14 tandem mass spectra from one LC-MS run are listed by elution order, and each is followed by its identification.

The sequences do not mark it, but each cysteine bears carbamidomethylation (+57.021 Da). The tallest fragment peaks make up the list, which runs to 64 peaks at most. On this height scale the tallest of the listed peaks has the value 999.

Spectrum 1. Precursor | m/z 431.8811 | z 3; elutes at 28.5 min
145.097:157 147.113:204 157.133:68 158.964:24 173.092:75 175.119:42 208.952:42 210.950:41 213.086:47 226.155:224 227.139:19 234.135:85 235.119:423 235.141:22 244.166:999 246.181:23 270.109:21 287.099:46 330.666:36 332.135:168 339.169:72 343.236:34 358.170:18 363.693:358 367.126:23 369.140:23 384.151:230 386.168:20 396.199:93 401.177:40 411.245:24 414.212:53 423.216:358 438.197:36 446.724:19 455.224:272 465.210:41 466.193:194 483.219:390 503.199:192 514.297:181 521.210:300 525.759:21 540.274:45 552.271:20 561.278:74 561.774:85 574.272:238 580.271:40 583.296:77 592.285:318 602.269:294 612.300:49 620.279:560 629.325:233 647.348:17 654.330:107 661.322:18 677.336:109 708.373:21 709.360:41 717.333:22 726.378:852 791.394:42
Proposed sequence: TAASATHAGDVHR
Match probability: 90%
Next best: none found
Elemental formula: C52H84N20O19 | Monoisotopic mass: 1292.6222 Da | Residues whose order the peaks leave open: T1-A2, S4-A5, G9-D10, V11-H12
Interpreted peaks:
mz,ion
145.10,a2
173.09,b2
175.12,y1
396.20,y7^2+
411.25,y3
446.72,y8^2+
525.76,y10^2+
552.27,y11-18^2+
561.28,y11^2+
583.30,y5
654.33,y6
791.39,y7

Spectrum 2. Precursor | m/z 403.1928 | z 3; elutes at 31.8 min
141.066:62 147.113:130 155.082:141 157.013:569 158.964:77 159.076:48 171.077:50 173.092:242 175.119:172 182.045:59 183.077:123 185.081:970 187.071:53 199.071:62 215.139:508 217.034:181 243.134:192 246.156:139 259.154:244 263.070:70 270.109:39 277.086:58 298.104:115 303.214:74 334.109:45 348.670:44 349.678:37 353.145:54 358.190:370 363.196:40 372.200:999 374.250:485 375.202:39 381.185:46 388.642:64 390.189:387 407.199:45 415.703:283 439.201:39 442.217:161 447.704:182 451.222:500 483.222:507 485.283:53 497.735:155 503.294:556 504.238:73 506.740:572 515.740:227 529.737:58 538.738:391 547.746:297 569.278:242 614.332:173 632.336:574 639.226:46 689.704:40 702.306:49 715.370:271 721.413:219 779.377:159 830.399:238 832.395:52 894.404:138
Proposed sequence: IEADM[+15.9949]EEARK
Match probability: 99%
Next best: none found
Elemental formula: C48H82N14O20S | Monoisotopic mass: 1206.5551 Da | Residues whose order the peaks leave open: none
Interpreted peaks:
mz,ion
147.11,y1
215.14,a2
243.13,b2
303.21,y2
334.11,int(ADM[+15.9949])
358.19,y6-64^2+
374.25,y3
381.19,y6-18^2+
390.19,y6^2+
415.70,y7-64^2+
447.70,y7^2+
451.22,y8-64^2+
483.22,y8^2+
485.28,y4-18
503.29,y4
515.74,y9-64^2+
538.74,y9-18^2+
547.75,y9^2+
614.33,y5-18
632.34,y5
715.37,y6-64
779.38,y6
830.40,y7-64
894.40,y7

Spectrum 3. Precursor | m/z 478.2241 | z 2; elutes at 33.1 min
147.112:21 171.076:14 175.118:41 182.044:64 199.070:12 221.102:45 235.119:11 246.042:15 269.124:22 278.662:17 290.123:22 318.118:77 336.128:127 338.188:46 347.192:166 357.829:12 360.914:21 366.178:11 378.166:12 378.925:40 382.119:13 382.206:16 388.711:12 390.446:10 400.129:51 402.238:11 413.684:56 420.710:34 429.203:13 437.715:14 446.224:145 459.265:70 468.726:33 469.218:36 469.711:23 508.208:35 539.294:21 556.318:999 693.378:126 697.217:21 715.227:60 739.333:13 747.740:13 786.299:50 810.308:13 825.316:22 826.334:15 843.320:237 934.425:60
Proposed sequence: DM[+15.9949]HPGNLR
Match probability: 99%
Next best: none found
Elemental formula: C38H62N14O13S | Monoisotopic mass: 954.4341 Da | Residues whose order the peaks leave open: G5-L7
Interpreted peaks:
mz,ion
175.12,y1
199.07,b2-64
235.12,int(HP)
269.12,int(PGN)
278.66,y5^2+
336.13,b3-64
347.19,y6^2+
382.12,b3-18
382.21,int(PGNL)
388.71,y7-64^2+
400.13,b3
420.71,y7^2+
446.22,precursor-64^2+
459.27,y4
469.22,precursor-18^2+
469.71,precursor-17^2+
539.29,y5-17
556.32,y5
693.38,y6

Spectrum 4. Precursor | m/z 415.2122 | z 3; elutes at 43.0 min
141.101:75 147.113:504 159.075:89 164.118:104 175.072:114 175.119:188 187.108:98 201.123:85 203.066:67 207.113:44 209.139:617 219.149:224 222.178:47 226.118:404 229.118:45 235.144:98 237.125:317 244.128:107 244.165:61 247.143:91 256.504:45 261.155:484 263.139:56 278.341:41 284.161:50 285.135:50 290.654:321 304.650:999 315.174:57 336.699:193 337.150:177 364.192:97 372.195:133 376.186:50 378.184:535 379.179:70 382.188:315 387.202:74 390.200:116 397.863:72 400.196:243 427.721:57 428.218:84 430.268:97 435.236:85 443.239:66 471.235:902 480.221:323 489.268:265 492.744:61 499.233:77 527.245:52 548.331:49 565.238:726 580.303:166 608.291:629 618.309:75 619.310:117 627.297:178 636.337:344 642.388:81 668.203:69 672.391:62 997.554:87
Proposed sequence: HVYAHFVENK
Match probability: 99%
Next best: none found
Elemental formula: C58H82N16O15 | Monoisotopic mass: 1242.6146 Da | Residues whose order the peaks leave open: H1-Y3
Interpreted peaks:
mz,ion
147.11,y1
201.12,int(VE-28)
209.14,a2
219.15,int(FV-28)
229.12,int(VE)
235.14,int(VY-28)
244.13,y2-17
247.14,int(FV)
261.16,y2
263.14,int(VY)
285.14,int(HF)
304.65,b5^2+
376.19,int(FVE)
378.18,b6^2+
382.19,b3-18
387.20,y6^2+
390.20,y3
400.20,b3
427.72,b7^2+
443.24,a4
471.24,b4
489.27,y4
580.30,a5
608.29,b5
619.31,y5-17
636.34,y5

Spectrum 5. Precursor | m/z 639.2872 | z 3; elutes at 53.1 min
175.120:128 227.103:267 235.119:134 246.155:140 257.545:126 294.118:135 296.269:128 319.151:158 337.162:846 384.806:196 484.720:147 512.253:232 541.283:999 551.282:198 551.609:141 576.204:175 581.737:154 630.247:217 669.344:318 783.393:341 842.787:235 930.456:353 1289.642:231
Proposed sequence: AQHPEFEM[+15.9949]FNQGTHAR
Match probability: 90%
Next best: none found
Elemental formula: C82H118N26O26S | Monoisotopic mass: 1914.8431 Da | Residues whose order the peaks leave open: A1-H3, P4-M8, G12-H14
Interpreted peaks:
mz,ion
175.12,y1
227.10,int(PE)
235.12,int(HP)
246.16,y2
319.15,b3-18
337.16,b3
541.28,y5
669.34,y6
783.39,y7
930.46,y8

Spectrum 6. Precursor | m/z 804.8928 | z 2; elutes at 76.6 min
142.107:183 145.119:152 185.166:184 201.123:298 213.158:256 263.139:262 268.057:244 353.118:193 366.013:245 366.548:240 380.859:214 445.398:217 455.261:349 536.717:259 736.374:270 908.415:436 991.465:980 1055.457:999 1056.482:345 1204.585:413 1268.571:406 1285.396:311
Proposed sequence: VLQNVM[+15.9949]GDGNNYLR
Match probability: 90%
Next best: none found
Elemental formula: C67H109N21O23S | Monoisotopic mass: 1607.7726 Da | Residues whose order the peaks leave open: V1-L2, G7-D8, G9-R14
Interpreted peaks:
mz,ion
185.17,a2
213.16,b2
455.26,b4
736.37,y6
908.42,y8
991.47,y9-64
1055.46,y9
1268.57,y11

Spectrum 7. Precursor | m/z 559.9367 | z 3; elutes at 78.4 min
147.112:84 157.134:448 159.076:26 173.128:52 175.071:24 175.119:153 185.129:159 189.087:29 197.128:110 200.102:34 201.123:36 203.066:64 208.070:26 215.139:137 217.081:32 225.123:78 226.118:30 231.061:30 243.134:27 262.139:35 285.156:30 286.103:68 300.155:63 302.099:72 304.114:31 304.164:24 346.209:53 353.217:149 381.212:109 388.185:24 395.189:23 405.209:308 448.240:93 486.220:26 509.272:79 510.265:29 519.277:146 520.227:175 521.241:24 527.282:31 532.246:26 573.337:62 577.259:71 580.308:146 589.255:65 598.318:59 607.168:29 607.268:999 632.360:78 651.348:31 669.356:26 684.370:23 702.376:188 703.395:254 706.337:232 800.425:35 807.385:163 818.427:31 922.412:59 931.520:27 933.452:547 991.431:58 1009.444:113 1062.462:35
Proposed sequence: ELGVQAASDTVSDTER
Match probability: 99%
Next best: none found
Elemental formula: C67H112N20O30 | Monoisotopic mass: 1676.7853 Da | Residues whose order the peaks leave open: E1-L2, V4-Q5, S12-D13
Interpreted peaks:
mz,ion
159.08,int(AS)
173.13,int(TV-28)
175.07,int(SD-28)
175.12,y1
189.09,int(DT-28)
200.10,int(QA)
201.12,int(TV)
203.07,int(SD)
215.14,a2
217.08,int(DT)
225.12,b2-18
243.13,b2
285.16,int(GVQ)
286.10,int(SDT-18)
300.16,b3
304.11,int(SDT)
304.16,y2
381.21,b4-18
388.19,y3-17
395.19,y7-18^2+
405.21,y3
509.27,b5-18
527.28,b5
580.31,b6-18
589.26,y5-18
598.32,b6
607.27,y5
651.35,b7-18
669.36,b7
706.34,y6
807.39,y7
922.41,y8
991.43,y9-18
1009.44,y9
1062.46,y10-18

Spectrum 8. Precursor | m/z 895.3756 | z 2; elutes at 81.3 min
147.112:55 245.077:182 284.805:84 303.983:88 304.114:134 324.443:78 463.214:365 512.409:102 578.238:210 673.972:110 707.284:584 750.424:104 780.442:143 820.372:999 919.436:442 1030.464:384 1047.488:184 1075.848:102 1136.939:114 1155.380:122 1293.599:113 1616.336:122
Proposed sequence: TSDEYM[+15.9949]QVLEDNSDK
Match probability: 99%
Next best: none found
Elemental formula: C72H112N18O33S | Monoisotopic mass: 1788.7360 Da | Residues whose order the peaks leave open: T1-D3, E4-M6, N12-D14
Interpreted peaks:
mz,ion
147.11,y1
245.08,int(DE)
304.11,b3
463.21,y4
578.24,y5
707.28,y6
820.37,y7
919.44,y8
1030.46,y9-17
1047.49,y9
1293.60,y11-64

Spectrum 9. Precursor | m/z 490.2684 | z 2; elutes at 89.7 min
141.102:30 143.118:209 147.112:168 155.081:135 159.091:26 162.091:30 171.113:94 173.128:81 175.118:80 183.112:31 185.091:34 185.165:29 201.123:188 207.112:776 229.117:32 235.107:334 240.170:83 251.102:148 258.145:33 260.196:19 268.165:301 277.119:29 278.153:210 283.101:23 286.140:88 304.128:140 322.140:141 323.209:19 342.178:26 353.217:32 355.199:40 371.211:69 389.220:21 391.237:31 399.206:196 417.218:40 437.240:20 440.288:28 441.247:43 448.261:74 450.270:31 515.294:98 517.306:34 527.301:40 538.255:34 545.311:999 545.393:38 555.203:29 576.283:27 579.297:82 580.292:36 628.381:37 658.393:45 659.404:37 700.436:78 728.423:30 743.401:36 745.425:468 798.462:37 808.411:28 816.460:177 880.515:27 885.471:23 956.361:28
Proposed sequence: YASLPGIMK
Match probability: 99%
Next best: none found
Elemental formula: C45H74N10O12S | Monoisotopic mass: 978.5208 Da | Residues whose order the peaks leave open: none
Interpreted peaks:
mz,ion
143.12,int(GI-28)
147.11,y1
155.08,int(PG)
171.11,int(GI)
173.13,int(SL-28)
183.11,int(SL-18)
201.12,int(SL)
207.11,a2
235.11,b2
268.17,int(LPG)
278.15,y2
304.13,b3-18
322.14,b3
355.20,int(SLPG)
391.24,y3
399.21,int(PGIM)
417.22,b4-18
448.26,y4
545.31,y5
658.39,y6
745.43,y7
798.46,y8-18
816.46,y8

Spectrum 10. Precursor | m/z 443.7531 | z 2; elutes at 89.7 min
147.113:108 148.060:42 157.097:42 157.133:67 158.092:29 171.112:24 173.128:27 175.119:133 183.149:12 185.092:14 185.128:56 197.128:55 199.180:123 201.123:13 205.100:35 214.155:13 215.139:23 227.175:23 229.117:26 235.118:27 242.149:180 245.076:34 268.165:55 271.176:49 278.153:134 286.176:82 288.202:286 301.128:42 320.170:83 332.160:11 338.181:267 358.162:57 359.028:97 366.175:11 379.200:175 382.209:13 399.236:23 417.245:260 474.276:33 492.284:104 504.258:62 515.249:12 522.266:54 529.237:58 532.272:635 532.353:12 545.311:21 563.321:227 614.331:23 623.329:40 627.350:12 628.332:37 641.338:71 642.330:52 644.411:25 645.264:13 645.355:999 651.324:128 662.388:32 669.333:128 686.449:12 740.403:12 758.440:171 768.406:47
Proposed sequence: GAILDELR
Match probability: 99%
Next best: none found
Elemental formula: C38H67N11O13 | Monoisotopic mass: 885.4920 Da | Residues whose order the peaks leave open: G1-A2
Interpreted peaks:
mz,ion
157.13,int(AI-28)
158.09,y1-17
175.12,y1
185.13,int(AI)
199.18,int(IL-28)
201.12,int(LD-28)
214.16,a3
227.18,int(IL)
229.12,int(LD)
242.15,b3
245.08,int(DE)
271.18,y2-17
288.20,y2
358.16,int(LDE)
399.24,y3-18
417.25,y3
515.25,y4-17
532.27,y4
627.35,y5-18
628.33,y5-17
645.36,y5
758.44,y6

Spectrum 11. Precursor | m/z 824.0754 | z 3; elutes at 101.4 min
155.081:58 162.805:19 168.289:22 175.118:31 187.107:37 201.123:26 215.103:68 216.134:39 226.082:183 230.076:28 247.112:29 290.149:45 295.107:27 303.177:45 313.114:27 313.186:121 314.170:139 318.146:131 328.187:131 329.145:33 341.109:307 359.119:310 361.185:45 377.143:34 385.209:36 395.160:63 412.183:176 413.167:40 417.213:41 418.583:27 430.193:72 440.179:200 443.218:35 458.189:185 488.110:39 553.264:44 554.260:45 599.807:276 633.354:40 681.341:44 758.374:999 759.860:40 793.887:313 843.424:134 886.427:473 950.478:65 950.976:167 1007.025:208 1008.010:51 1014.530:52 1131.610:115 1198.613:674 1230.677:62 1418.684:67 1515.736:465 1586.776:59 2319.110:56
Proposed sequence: ENDVIDVVAPGYPSKPEEVEGAR
Match probability: 99%
Next best: none found
Elemental formula: C107H168N28O39 | Monoisotopic mass: 2469.2023 Da | Residues whose order the peaks leave open: E1-D3, D6-V7, P13-S14, P16-E20, G21-A22
Interpreted peaks:
mz,ion
155.08,int(PG)
175.12,y1
187.11,int(DV-28)
215.10,int(DV)
216.13,int(SK)
226.08,b2-18
230.08,int(ND)
303.18,y3
313.19,int(PSK)
314.17,int(DVV)
318.15,int(PGY)
328.19,int(DVI)
329.15,int(NDV)
341.11,b3-18
359.12,b3
385.21,int(DVVA)
430.19,a4
440.18,b4-18
458.19,b4
553.26,b5-18
599.81,y11^2+
681.34,y12^2+
758.37,y14^2+
793.89,y15^2+
843.42,y16^2+
886.43,y8
950.48,y18^2+
1007.03,y19^2+
1014.53,y9
1198.61,y11
1418.68,y13
1515.74,y14
1586.78,y15

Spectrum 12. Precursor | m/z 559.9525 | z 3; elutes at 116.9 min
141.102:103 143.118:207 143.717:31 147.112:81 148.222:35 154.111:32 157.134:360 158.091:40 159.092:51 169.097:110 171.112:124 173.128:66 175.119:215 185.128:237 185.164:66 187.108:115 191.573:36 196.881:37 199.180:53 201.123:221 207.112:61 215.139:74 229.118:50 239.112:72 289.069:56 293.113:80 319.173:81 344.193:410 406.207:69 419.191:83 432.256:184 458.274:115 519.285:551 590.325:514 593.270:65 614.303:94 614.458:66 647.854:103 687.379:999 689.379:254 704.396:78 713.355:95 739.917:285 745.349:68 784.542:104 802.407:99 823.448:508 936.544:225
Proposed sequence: QTAYELGLDPASLSGR
Match probability: 90%
Next best: none found
Elemental formula: C72H116N20O26 | Monoisotopic mass: 1676.8370 Da | Residues whose order the peaks leave open: Q1-L8, S14-G15
Interpreted peaks:
mz,ion
141.10,int(PA-28)
143.12,int(LG-28)
158.09,y1-17
169.10,int(PA)
171.11,int(LG)
173.13,int(SL-28)
175.12,y1
201.12,int(SL)
229.12,int(LD)
293.11,int(YE)
319.17,y3
344.19,y7^2+
432.26,y4
519.29,y5
590.33,y6
687.38,y7
745.35,b7-18
802.41,y8

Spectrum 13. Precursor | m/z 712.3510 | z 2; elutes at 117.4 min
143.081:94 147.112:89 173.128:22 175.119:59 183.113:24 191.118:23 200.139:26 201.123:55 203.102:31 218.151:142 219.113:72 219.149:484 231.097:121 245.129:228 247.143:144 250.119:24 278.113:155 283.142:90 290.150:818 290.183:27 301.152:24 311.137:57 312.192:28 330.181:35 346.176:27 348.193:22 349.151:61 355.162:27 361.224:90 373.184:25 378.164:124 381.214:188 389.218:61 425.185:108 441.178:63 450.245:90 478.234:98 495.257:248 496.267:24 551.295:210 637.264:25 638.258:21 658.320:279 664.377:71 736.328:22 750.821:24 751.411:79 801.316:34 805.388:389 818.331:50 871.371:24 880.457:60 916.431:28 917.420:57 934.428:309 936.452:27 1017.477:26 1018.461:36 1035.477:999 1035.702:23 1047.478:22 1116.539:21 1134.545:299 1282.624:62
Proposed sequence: AAFVTEFYNYAK
Match probability: 99%
Next best: none found
Elemental formula: C69H94N14O19 | Monoisotopic mass: 1422.6820 Da | Residues whose order the peaks leave open: none
Interpreted peaks:
mz,ion
143.08,b2
147.11,y1
191.12,int(AF-28)
200.14,y2-18
201.12,y2-17
203.10,int(TE-28)
218.15,y2
219.11,int(AF)
219.15,int(FV-28)
231.10,int(TE)
247.14,int(FV)
250.12,int(YN-28)
278.11,int(YN)
283.14,int(FY-28)
290.15,b3
311.14,int(FY)
330.18,int(FVT-18)
348.19,int(FVT)
349.15,int(NYA)
361.22,a4
378.16,int(TEF)
381.21,y3
389.22,b4
441.18,int(YNY)
478.23,y4-17
495.26,y4
658.32,y5
805.39,y6
934.43,y7
1017.48,y8-18
1018.46,y8-17
1035.48,y8
1116.54,y9-18
1134.55,y9

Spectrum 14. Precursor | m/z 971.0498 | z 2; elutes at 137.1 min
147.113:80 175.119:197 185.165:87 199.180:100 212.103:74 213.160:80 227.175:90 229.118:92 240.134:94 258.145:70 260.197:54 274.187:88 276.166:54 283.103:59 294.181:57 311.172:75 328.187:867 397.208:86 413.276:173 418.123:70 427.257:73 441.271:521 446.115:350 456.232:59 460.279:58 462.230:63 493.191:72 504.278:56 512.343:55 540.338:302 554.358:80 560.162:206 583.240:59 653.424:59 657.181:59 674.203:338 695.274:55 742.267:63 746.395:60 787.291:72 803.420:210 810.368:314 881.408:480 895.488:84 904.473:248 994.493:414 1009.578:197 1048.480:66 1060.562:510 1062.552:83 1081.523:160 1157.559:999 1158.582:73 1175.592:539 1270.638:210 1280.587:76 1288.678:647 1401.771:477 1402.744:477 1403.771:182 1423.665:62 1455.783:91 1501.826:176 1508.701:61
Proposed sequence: LVDLVIIDGVTGELTEVR
Match probability: 99%
Next best: none found
Elemental formula: C86H149N21O29 | Monoisotopic mass: 1940.0830 Da | Residues whose order the peaks leave open: L1-V2, G9-V10, G12-L14, T15-E16
Interpreted peaks:
mz,ion
175.12,y1
185.17,a2
199.18,int(II-28)
213.16,b2
227.18,int(II)
229.12,int(DL)
240.13,int(GVT-18)
258.15,int(GVT)
274.19,y2
328.19,b3
413.28,a4
427.26,int(VDLV)
441.27,b4
504.28,y4
512.34,a5
540.34,b5
653.42,b6
803.42,y7
904.47,y8
1060.56,y10
1175.59,y11
1288.68,y12
1401.77,y13

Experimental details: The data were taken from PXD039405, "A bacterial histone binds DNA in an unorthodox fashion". Sample conditions: organism: Bdellovibrio bacteriovorus; material: cells; extract: whole cell extract; method: Q Exactive, HCD, 120 min gradient. Digest: trypsin. Frag. method: HCD.